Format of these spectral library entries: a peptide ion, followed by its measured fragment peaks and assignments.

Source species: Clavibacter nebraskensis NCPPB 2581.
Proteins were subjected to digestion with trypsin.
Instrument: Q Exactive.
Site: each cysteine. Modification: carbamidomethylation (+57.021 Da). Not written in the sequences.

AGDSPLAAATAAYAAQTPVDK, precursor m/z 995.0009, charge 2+
<pre>
204.087 : 11
262.140 : 17 <y(2)>
282.181 : 24 <internal-PLA>
353.220 : 11 <internal-PLAA>
440.249 : 13 <y(4)-H2O>
458.261 : 216 <y(4)>
479.261 : 22
523.249 : 54 <b(6)-H2O>
541.266 : 41 <b(6)>
559.307 : 154 <y(5)>
594.290 : 58 <b(7)-H2O>
612.303 : 48 <b(7)>
665.331 : 29 <b(8)-H2O>
677.321 : 28
683.339 : 53 <b(8)>
687.369 : 48 <y(6)>
754.372 : 38 <b(9)>
758.405 : 143 <y(7)>
829.441 : 184 <y(8)>
992.502 : 334 <y(9)>
1063.541 : 398 <y(10)>
1093.484 : 55
1134.579 : 416 <y(11)>
1235.623 : 650 <y(12)>
1306.661 : 999 <y(13)>
1359.699 : 87 <y(14)-H2O>
1377.704 : 962 <y(14)>
1449.733 : 303
1665.941 : 115
</pre>
Conf.: confident, 99%